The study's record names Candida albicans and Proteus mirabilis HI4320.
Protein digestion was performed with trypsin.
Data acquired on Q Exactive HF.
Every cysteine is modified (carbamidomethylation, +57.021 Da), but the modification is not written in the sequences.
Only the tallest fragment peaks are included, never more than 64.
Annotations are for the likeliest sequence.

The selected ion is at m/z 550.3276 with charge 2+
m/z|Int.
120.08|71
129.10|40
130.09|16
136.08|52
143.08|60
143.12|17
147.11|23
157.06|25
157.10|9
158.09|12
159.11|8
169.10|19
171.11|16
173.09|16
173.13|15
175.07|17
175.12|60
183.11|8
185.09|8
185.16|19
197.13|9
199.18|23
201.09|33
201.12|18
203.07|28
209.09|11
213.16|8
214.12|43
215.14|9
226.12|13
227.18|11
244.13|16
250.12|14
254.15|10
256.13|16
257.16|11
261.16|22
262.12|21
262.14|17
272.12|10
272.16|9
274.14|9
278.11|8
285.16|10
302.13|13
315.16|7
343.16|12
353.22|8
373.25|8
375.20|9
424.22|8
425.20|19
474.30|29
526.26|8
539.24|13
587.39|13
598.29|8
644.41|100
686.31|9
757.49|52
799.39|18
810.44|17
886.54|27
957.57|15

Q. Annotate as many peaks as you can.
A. [(143.08, "b2"), (158.09, "y1-17"), (175.12, "y1"), (214.12, "b3"), (254.15, "int GIT-18"), (257.16, "y2-17"), (272.12, "int AAE"), (272.16, "int GIT"), (315.16, "a4"), (343.16, "b4"), (373.25, "y3"), (474.30, "y4"), (587.39, "y5"), (644.41, "y6"), (757.49, "y7"), (886.54, "y8"), (957.57, "y9")]

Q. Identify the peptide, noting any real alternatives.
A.
#1 AAAELGITVVR [high, 99%]

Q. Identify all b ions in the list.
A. b2, b3 and b4.

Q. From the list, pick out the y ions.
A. y1, y3, y4, y5, y6, y7, y8 and y9.

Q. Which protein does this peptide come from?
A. D-lactate dehydrogenase (ldhA, B4ETR2, Proteus mirabilis), residues 88 to 98.

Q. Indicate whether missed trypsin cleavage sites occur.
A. No site was missed.